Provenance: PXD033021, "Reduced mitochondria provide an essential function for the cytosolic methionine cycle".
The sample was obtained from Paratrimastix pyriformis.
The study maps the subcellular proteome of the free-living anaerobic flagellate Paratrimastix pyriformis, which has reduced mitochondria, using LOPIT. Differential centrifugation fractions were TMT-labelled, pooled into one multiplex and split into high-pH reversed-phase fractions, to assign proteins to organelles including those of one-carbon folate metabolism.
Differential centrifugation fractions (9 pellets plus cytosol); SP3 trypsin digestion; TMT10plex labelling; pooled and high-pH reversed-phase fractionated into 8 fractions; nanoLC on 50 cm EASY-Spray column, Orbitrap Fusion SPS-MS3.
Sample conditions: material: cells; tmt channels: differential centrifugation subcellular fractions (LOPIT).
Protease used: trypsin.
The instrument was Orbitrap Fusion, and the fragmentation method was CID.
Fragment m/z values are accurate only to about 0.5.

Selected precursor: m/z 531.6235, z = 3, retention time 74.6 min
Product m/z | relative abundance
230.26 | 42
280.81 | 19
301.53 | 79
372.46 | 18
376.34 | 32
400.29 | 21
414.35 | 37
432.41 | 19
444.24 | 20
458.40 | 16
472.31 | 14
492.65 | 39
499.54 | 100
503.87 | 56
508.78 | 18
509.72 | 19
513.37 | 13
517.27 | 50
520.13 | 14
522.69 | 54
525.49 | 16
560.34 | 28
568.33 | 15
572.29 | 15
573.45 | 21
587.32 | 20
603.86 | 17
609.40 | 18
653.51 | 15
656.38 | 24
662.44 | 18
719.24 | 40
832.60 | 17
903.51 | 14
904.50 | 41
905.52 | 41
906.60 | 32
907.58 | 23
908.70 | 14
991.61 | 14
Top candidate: (+229.16)-RTDAAFN(+0.98)EAVLR
ID confidence: probable, 90%
Not ruled out: none
Modified residues: a TMT 6/10/11-plex tag on the N-terminus and deamidation on N7
Molecular formula: C66[13C]4H114N19[15N]O22
Monoisotopic mass: 1591.8521 Da
Precursor error: -2.2 ppm
Share of listed intensity explained: 24%
Bonds covered: 5 of 11
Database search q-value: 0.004
Protein match: 60S ribosomal protein L18-2 (PAPYR_6502, A0ABQ8UIS3)
Residues: 116-127
Species: Paratrimastix pyriformis
Precursor neutral mass: 1591.849 Da
Order not shown by the fragments: R1-D3, A4-N7, L11-R12
Annotation: [(301.53, "b3++"), (458.40, "y4"), (503.87, "b7++"), (568.33, "b8++"), (587.32, "y5"), (603.86, "b9++"), (653.51, "b10++"), (656.38, "b4-NH3"), (903.51, "y8-NH3"), (991.61, "y9")]